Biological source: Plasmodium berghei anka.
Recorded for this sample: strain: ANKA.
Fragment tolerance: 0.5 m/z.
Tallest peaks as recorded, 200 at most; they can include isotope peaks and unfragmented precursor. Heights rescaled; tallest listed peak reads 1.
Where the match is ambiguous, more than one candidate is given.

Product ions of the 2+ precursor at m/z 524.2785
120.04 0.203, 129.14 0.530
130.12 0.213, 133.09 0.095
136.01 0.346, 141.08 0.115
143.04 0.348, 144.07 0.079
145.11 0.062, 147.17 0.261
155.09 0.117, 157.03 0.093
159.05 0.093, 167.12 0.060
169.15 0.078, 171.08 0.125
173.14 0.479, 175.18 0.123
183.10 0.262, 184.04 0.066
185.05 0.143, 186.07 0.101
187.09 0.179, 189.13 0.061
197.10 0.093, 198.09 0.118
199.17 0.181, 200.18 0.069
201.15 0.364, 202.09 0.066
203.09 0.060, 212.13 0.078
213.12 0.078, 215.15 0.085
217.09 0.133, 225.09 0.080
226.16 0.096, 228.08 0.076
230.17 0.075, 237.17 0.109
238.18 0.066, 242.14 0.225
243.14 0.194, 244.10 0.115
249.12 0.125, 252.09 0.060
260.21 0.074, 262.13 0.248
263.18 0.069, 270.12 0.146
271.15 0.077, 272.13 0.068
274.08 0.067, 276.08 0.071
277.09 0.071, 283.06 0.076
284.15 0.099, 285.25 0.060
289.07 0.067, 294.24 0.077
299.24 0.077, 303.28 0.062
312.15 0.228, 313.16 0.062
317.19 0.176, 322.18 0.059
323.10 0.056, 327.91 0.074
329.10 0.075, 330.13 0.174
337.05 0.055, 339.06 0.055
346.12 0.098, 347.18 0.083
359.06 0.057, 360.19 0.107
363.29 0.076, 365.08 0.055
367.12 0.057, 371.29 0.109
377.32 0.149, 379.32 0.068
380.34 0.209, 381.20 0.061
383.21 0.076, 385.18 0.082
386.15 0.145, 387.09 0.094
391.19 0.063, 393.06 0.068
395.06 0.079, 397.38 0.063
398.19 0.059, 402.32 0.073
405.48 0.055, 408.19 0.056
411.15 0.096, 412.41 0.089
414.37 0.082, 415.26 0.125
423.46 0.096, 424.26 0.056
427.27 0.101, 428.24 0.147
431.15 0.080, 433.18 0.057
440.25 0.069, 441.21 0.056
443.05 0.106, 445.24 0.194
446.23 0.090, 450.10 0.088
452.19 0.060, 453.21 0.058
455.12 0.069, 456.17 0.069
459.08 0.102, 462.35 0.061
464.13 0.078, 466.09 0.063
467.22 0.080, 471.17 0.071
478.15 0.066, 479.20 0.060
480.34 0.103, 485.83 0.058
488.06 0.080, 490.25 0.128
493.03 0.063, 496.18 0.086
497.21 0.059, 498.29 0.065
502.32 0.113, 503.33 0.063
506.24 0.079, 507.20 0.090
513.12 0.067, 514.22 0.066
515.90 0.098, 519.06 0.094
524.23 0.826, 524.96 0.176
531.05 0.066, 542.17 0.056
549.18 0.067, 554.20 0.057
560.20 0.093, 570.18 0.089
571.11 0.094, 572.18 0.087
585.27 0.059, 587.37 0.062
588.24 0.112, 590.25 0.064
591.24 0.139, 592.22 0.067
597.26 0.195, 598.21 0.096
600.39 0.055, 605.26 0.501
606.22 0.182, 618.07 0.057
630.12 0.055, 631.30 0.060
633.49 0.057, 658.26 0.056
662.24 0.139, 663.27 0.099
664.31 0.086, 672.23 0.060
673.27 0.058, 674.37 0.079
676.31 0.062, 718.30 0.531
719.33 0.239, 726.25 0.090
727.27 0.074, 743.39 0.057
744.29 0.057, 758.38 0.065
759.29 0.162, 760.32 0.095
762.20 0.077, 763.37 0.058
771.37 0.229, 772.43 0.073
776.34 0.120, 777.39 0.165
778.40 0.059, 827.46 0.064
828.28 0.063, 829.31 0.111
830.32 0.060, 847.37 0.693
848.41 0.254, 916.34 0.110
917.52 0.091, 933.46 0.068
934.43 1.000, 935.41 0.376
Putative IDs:
1. LSELC[Carbamidomethyl]QGIK - near certain
Modified residues: carbamidomethylation on C5 | Chemical formula: C44H78N12O15S | Mass error: -0.6 ppm
Peak annotations: 934.43 [y8]; 847.37 [y7]; 718.30 [y6]; 129.14 [y1-H2O]; 605.26 [y5]; 173.14 [a2]; 935.41 [y8 M+1]; 201.15 [b2]; 183.10 [b2-H2O]; 147.17 [y1]; 848.41 [y7 M+1]; 719.33 [y6 M+1]; 312.15 [b3-H2O]; 242.14 [y2-H2O]; 445.24 [y4]; 606.22 [y5 M+1]; 317.19 [y3]; 330.13 [b3]; 428.24 [y4-NH3]; 588.24 [y5-NH3]; 260.21 [y2]; 585.27 [b5-H2O]